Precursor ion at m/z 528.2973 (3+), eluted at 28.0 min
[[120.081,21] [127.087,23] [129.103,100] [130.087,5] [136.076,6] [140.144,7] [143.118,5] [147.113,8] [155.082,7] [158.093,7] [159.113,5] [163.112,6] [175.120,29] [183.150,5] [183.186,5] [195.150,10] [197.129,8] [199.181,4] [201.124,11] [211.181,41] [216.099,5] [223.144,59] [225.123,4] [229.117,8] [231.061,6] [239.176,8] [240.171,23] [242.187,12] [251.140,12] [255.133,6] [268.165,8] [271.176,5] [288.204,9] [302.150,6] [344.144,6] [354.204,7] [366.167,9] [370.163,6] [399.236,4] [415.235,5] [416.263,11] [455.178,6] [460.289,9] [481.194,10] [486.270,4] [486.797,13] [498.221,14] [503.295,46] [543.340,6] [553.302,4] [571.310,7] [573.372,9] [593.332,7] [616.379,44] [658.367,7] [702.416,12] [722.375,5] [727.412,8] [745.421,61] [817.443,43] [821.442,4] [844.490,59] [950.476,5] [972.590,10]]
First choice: [Delta:H(2)C(2)]-QLDDLKVELSQLR
Conf.: 70%
Not ruled out: other, 30%
Labelled peaks:
127.087	a1
155.082	b1
158.093	y1-NH3
175.120	y1
201.124	int LS
216.099	int SQ
229.117	int LD
231.061	int DD
240.171	a2
242.187	int LK
251.140	b2-NH3
268.165	b2
271.176	y2-NH3
288.204	y2
344.144	int LDD
366.167	b3-NH3
399.236	y3-NH3
416.263	y3
481.194	b4-NH3
486.270	y4-NH3
486.797	y8^2+
498.221	b4
503.295	y4
543.340	y9^2+
616.379	y5
658.367	y11^2+
722.375	b6-NH3
727.412	y6-H2O
745.421	y6
821.442	b7-NH3
844.490	y7
972.590	y8

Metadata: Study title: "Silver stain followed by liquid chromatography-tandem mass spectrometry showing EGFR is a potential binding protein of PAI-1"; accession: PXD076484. The biological material was derived from Homo sapiens. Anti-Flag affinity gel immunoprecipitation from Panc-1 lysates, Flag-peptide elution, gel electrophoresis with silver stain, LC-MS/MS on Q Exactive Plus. Experimental condition: strain: Panc-1; material: pancreatic ductal adenocarcinoma cells; treatment: pull-down with bait Flag-PAI-1; extract: anti-Flag immunoprecipitate. The protease here was trypsin. Instrument: Q Exactive Plus, HCD.